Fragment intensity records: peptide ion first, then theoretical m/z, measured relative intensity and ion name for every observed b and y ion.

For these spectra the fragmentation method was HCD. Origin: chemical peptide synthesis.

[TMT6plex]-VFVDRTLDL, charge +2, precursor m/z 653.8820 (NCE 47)
    132.1019  0.13 (y1)
    329.2386  1.00 (b1)
    423.7554  0.15 (b5(2+))
    461.2606  0.03 (y4)
    474.2792  0.04 (b6(2+))
    476.3070  0.99 (b2)
    530.8213  0.01 (b7(2+))
    575.3754  0.40 (b3)
    588.3347  0.03 (b8(2+))
    617.3617  0.23 (y5)
    690.4024  0.54 (b4)
    732.3887  0.05 (y6)
    831.4570  0.06 (y7)
    947.5512  0.03 (b6)
    978.5255  0.04 (y8)

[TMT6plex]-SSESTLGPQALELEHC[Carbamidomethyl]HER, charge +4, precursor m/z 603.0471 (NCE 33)
    175.1190  0.14 (y1)
    304.1616  0.08 (y2)
    317.2022  0.05 (b1)
    369.6587  0.10 (y5(2+))
    404.2343  0.12 (b2)
    434.1799  0.02 (y6(2+))
    441.2205  0.12 (y3)
    490.7220  0.13 (y7(2+))
    506.9088  0.51 (y12(3+))
    525.9160  0.06 (y13(3+))
    533.2769  0.35 (b3)
    555.2433  0.13 (y8(2+))
    601.2511  0.22 (y4)
    611.7853  0.24 (y9(2+))
    620.3089  0.30 (b4)
    647.3038  0.52 (y10(2+))
    711.3331  0.16 (y11(2+))
    721.3566  1.00 (b5)
    738.3100  0.25 (y5)
    759.8596  0.46 (y12(2+))
    788.3702  0.58 (y13(2+))
    834.4406  0.17 (b6)
    844.9123  0.07 (y14(2+))
    867.3526  0.16 (y6)
    891.4621  0.20 (b7)
    895.4362  0.01 (y15(2+))
    980.4366  0.12 (y7)
    1109.4792  0.13 (y8)
    1222.5634  0.07 (y9)
    1293.6005  0.06 (y10)
    1421.6591  0.01 (y11)

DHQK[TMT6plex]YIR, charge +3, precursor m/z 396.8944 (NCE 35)
    175.1190  1.00 (y1)
    253.0931  0.61 (b2)
    288.2030  0.07 (y2)
    369.7084  0.06 (b4(2+))
    381.1517  0.04 (b3)
    404.7657  0.52 (y4(2+))
    451.2664  0.20 (y3)
    468.7950  0.83 (y5(2+))
    507.7821  0.02 (b6(2+))

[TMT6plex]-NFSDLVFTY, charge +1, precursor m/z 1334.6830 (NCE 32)
    344.2131  0.11 (b1)
    491.2816  0.11 (b2)
    578.3136  0.07 (b3)
    693.3405  1.00 (b4)
    806.4246  0.77 (b5)
    905.4930  0.64 (b6)
    1052.5614  0.27 (b7)
    1153.6091  0.09 (b8)

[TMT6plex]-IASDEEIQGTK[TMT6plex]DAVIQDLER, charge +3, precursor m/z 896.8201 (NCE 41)
    175.1190  0.77 (y1)
    304.1616  0.06 (y2)
    343.2543  0.60 (b1)
    414.2914  0.28 (b2)
    417.2456  0.97 (y3)
    501.3234  0.15 (b3)
    532.2725  0.07 (y4)
    616.3503  0.51 (b4)
    660.3311  0.08 (y5)
    745.3929  0.28 (b5)
    773.4152  0.21 (y6)
    787.4410  0.10 (y12(2+))
    851.4703  0.13 (y13(2+))
    872.4836  0.14 (y7)
    873.4697  0.58 (b12(2+))
    874.4355  0.74 (b6)
    908.0123  0.17 (y14(2+))
    908.9883  0.30 (b13(2+))
    943.5208  1.00 (y8)
    958.5225  0.15 (b14(2+))
    987.5196  0.24 (b7)
    1037.0549  0.20 (y16(2+))
    1058.5476  0.09 (y9)
    1115.5781  0.07 (b8)
    1136.6073  0.28 (b17(2+))
    1173.6029  0.21 (y19(2+))

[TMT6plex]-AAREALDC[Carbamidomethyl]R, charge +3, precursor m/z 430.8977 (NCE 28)
    175.1190  0.03 (y1)
    264.6764  0.03 (b3(2+))
    329.1977  0.02 (b4(2+))
    335.1496  0.49 (y2)
    421.2583  0.02 (b6(2+))
    450.1765  0.03 (y3)
    478.7718  1.00 (b7(2+))
    558.7871  0.03 (b8(2+))
    563.2606  0.02 (y4)
    634.2977  0.02 (y5)
    763.3403  0.01 (y6)

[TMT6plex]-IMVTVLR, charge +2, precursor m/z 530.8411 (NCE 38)
    175.1190  1.00 (y1)
    288.2030  0.05 (y2)
    343.2543  0.28 (b1)
    387.2714  0.03 (y3)
    474.2948  0.19 (b2)
    488.3191  0.06 (y4)
    573.3632  0.22 (b3)
    587.3875  0.07 (y5)
    674.4108  0.41 (b4)
    718.4280  0.25 (y6)
    773.4792  0.24 (b5)
    886.5634  0.08 (b6)

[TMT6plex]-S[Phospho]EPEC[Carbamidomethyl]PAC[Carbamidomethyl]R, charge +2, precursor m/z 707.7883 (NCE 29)
    175.1190  0.62 (y1)
    335.1496  0.07 (y2)
    397.1686  0.45 (b1)
    503.2395  0.43 (y4)
    526.2112  0.40 (b2)
    663.2701  0.57 (y5)
    752.3065  0.21 (b4)
    889.3655  1.00 (y7)
    912.3372  0.21 (b5)
    1018.4081  0.36 (y8)

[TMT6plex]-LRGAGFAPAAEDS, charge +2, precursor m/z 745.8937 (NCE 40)
    106.0499  0.12 (y1)
    221.0768  0.19 (y2)
    343.2543  0.06 (b1)
    350.1194  0.02 (y3)
    416.2556  0.26 (b6(2+))
    421.1565  0.02 (y4)
    451.7741  0.68 (b7(2+))
    499.3554  0.08 (b2)
    500.3005  0.86 (b8(2+))
    535.8190  1.00 (b9(2+))
    556.3768  0.02 (b3)
    571.3376  0.26 (b10(2+))
    589.2464  0.08 (y6)
    627.4139  0.02 (b4)
    635.8589  0.11 (b11(2+))
    684.4354  0.10 (b5)
    693.3724  0.12 (b12(2+))
    831.5038  0.31 (b6)
    902.5410  0.50 (b7)
    999.5937  0.02 (b8)
    1070.6309  0.11 (b9)
    1141.6680  0.04 (b10)

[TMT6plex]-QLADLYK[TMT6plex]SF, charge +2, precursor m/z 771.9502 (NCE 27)
    358.2288  0.74 (b1)
    471.3128  0.53 (b2)
    542.3500  0.23 (b3)
    610.3762  0.34 (y3)
    645.8947  0.77 (b7(2+))
    657.3769  1.00 (b4)
    689.4108  0.56 (b8(2+))
    770.4610  0.22 (b5)
    773.4395  0.24 (y4)
    886.5236  0.90 (y5)
    933.5243  0.14 (b6)
    1001.5505  0.25 (y6)
    1072.5876  0.39 (y7)
    1185.6716  0.37 (y8)

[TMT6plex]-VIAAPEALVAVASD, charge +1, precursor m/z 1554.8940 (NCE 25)
    329.2386  0.07 (b1)
    442.3227  0.17 (b2)
    513.3598  0.24 (b3)
    584.3969  0.75 (b4)
    810.4922  0.15 (b6)
    881.5294  0.24 (b7)
    971.5044  0.17 (y10)
    994.6135  0.48 (b8)
    1042.5415  0.05 (y11)
    1093.6819  0.84 (b9)
    1164.7190  0.70 (b10)
    1263.7874  1.00 (b11)
    1334.8245  0.52 (b12)
    1421.8566  0.16 (b13)

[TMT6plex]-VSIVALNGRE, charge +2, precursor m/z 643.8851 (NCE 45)
    148.0604  0.14 (y1)
    304.1616  0.10 (y2)
    329.2386  0.67 (b1)
    361.1830  0.16 (y3)
    416.2707  0.83 (b2)
    475.2259  0.12 (y4)
    529.3547  1.00 (b3)
    570.3585  0.04 (b9(2+))
    588.3100  0.10 (y5)
    628.4232  0.94 (b4)
    659.3471  0.18 (y6)
    699.4603  0.80 (b5)
    758.4155  0.15 (y7)
    812.5443  0.13 (b6)
    871.4996  0.07 (y8)
    926.5872  0.03 (b7)
    958.5316  0.27 (y9)
    983.6087  0.05 (b8)

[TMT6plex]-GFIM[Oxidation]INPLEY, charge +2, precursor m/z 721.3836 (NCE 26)
    182.0812  0.02 (y1)
    311.1237  0.04 (y2)
    434.2601  0.02 (b2)
    521.2606  0.18 (y4)
    547.3442  0.07 (b3)
    635.3035  0.02 (y5)
    694.3796  0.24 (b4)
    807.4636  0.16 (b5)
    921.5065  1.00 (b6)
    1131.6433  0.11 (b8)

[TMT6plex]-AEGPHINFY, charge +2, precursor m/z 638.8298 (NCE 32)
    182.0812  0.01 (y1)
    301.2073  0.02 (b1)
    329.1496  0.05 (y2)
    361.1952  1.00 (b5(2+))
    417.7372  0.19 (b6(2+))
    430.2499  0.07 (b2)
    443.1925  0.01 (y3)
    474.7587  0.62 (b7(2+))
    487.2714  0.25 (b3)
    548.2928  0.13 (b8(2+))
    584.3242  0.14 (b4)
    721.3831  0.29 (b5)
    834.4671  0.04 (b6)
    948.5101  0.02 (b7)